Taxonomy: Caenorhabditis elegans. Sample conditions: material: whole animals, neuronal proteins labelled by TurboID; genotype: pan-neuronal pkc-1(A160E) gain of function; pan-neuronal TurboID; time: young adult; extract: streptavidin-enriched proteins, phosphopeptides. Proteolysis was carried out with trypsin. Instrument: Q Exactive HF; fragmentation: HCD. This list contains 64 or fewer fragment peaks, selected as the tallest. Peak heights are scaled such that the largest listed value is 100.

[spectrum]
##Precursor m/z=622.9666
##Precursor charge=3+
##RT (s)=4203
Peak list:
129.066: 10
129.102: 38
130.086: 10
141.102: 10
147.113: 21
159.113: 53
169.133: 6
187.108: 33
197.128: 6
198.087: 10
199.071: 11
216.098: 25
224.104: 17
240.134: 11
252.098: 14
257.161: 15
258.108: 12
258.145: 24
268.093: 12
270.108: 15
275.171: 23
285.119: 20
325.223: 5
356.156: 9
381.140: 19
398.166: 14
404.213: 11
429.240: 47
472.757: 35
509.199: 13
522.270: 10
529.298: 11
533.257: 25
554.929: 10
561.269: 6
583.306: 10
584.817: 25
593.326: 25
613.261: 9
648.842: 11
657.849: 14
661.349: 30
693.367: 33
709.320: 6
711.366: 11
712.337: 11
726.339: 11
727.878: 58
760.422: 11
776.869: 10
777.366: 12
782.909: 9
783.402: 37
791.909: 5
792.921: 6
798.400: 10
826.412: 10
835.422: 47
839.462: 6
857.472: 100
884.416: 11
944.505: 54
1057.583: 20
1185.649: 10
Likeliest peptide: VSQS[+79.9663]AEQLSPVKEEQK, 99%
PTMs: phosphorylation on S4
Formula: C75H128N21O32P
Mass error: +0.4 ppm
Bonds covered: 15 of 15
Species: Caenorhabditis elegans
Precursor neutral mass: 1865.878 Da
Order taken from the database: none
Peaks accounted for:
- 147.11: y1
- 275.17: y2
- 404.21: y3
- 533.26: y4
- 661.35: y5
- 760.42: y6
- 857.47: y7
- 429.24: y7^2
- 944.51: y8
- 472.76: y8^2
- 1057.58: y9
- 529.30: y9^2
- 1185.65: y10
- 593.33: y10^2
- 657.85: y11^2
- 693.37: y12^2
- 776.87: y13^2
- 884.42: y15^2
- 187.11: b2
- 129.10: y1-H2O
- 130.09: y1-NH3
- 257.16: y2-H2O
- 258.15: y2-NH3
- 839.46: y7-H2O
- 584.82: y10-NH3^2
- 648.84: y11-H2O^2
- 727.88: y13-H3PO4^2
- 791.91: y14-H3PO4^2
- 835.42: y15-H3PO4^2
- 159.11: a2
- 169.13: internal PV-CO
- 197.13: internal PV
- 198.09: internal SQ-H2O
- 216.10: internal SQ
- 258.11: internal EQ
- 325.22: internal PVK
- 583.31: internal PVKEE
- 711.37: internal PVKEEQ
- 777.37: y13^2 isotope